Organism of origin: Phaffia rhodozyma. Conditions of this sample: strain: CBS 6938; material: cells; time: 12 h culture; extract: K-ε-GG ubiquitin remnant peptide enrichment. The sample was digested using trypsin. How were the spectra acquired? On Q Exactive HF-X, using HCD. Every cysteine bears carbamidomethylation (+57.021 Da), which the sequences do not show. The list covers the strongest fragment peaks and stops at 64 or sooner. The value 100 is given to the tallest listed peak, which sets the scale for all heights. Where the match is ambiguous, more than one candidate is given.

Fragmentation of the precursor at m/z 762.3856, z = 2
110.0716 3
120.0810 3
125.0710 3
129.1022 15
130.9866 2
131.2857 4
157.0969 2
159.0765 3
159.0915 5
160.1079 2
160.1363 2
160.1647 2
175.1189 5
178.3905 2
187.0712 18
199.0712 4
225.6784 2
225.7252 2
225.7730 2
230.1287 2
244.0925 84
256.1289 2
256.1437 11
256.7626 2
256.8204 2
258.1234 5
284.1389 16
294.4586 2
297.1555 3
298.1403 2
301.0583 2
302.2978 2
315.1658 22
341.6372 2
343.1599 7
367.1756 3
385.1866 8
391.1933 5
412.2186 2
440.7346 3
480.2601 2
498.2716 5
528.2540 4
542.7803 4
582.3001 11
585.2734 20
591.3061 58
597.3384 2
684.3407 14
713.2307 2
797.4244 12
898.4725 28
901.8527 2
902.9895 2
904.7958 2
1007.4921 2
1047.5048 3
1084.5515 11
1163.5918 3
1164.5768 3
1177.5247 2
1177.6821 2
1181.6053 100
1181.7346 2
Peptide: DAGVPWTLVGHSER [99%]
Elemental formula: C67H102N20O21
Monoisotopic mass: 1522.7528 Da
Mass error: +2.5 ppm
Intensity explained: 86%
Backbone bonds with an ion: 11 of 13
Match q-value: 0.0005
Protein: Triosephosphate isomerase (A0A0F7SU72)
Position in protein: 93-106
Organism: Phaffia rhodozyma
Order taken from the database: D1-A2, S12-E13
Assigned peaks: immonium H 110.0716, int(GV-CO) 129.1022, int(GV) 157.0969, a2 159.0765, immonium W 159.0915, y1 175.1189, b2 187.0712, b3 244.0925, int(PW-CO) 256.1437, int(PW) 284.1389, a4 315.1658, b4 343.1599, int(PWT-H2O) 367.1756, int(PWT) 385.1866, y3 391.1933, y8-H2O++ 440.7346, int(PWTL) 498.2716, y4 528.2540, y9++ 542.7803, y10-H2O++ 582.3001, y5 585.2734, y10++ 591.3061, int(PWTLV) 597.3384, y6 684.3407, y7 797.4244, y8 898.4725, y9 1084.5515, y10-H2O 1163.5918, y10-NH3 1164.5768, y10 1181.6053